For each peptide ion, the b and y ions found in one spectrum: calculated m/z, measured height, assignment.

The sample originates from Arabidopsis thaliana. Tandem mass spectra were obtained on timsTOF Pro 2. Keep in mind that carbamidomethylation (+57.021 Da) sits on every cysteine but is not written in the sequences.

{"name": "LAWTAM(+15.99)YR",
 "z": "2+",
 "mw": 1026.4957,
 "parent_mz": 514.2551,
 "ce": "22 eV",
 "mass": [338.182, 472.255, 485.218, 556.255, 657.302, 843.382, 914.419],
 "ab": [918, 723, 853, 641, 715, 999, 366],
 "assignment": ["y2", "b4", "y3", "y4", "y5", "y6", "y7"]}

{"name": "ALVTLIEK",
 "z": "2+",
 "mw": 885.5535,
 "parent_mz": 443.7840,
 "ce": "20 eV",
 "mass": [276.155, 502.324, 603.371, 702.440, 740.455, 815.524],
 "ab": [409, 150, 891, 999, 559, 313],
 "assignment": ["y2", "y4", "y5", "y6", "b7", "y7"]}

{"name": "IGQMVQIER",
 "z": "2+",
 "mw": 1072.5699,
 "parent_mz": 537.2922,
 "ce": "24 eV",
 "mass": [304.162, 417.246, 430.212, 529.280, 545.304, 644.373, 770.423, 775.413, 903.472, 960.493],
 "ab": [295, 266, 268, 999, 199, 375, 304, 273, 371, 277],
 "assignment": ["y2", "y3", "b4", "b5", "y4", "y5", "b7", "y6", "y7", "y8"]}